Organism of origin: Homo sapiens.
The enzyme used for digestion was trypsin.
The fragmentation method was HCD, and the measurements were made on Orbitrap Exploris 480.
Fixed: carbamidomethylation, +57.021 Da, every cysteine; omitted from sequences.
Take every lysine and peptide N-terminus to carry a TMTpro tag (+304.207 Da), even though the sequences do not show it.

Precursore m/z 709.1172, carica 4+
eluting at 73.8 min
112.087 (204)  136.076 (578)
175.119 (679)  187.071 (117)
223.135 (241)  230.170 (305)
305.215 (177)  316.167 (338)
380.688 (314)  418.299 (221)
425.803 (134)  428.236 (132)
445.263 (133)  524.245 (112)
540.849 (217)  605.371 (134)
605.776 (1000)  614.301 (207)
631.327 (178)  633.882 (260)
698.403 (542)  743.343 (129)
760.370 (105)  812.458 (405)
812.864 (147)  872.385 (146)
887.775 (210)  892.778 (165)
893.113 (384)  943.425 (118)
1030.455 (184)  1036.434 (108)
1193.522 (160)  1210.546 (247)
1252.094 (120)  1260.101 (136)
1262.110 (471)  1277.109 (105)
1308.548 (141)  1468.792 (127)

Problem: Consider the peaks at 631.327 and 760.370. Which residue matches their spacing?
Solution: With a residue mass of 129.043, glutamate (E) matches the gap of 129.043.

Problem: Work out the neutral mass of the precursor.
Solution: 2832.440 Da, calculated as (m/z − 1.00728) × 4.

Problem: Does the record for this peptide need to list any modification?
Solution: None.

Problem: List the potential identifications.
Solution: LKTEEGEIDYSAEEGENRR (very strong, 99%)

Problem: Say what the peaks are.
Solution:
* 112.087 = imm R-NH3
* 136.076 = imm Y
* 175.119 = y1
* 187.071 = internal EG
* 223.135 = y3 2+
* 305.215 = tag ion
* 316.167 = y5 2+
* 380.688 = y6 2+
* 418.299 = b1
* 425.803 = b2 2+
* 428.236 = y3-NH3
* 445.263 = y3
* 524.245 = y9 2+
* 540.849 = b4 2+
* 605.371 = b5 2+
* 605.776 = y10 2+
* 614.301 = y5-NH3
* 631.327 = y5
* 633.882 = b6 2+
* 698.403 = b7 2+
* 743.343 = y6-NH3
* 760.370 = y6
* 812.458 = b9 2+
* 812.864 = y14 2+
* 872.385 = y7-NH3
* 943.425 = y8-NH3
* 1030.455 = y9-NH3
* 1193.522 = y10-NH3
* 1210.546 = y10
* 1308.548 = y11-NH3

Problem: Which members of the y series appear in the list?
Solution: y1, y3, y5, y6, y9, y10 and y14.

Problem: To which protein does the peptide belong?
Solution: Heterogeneous nuclear ribonucleoprotein L-like (HNRNPLL, Q8WVV9), residues 25 to 43.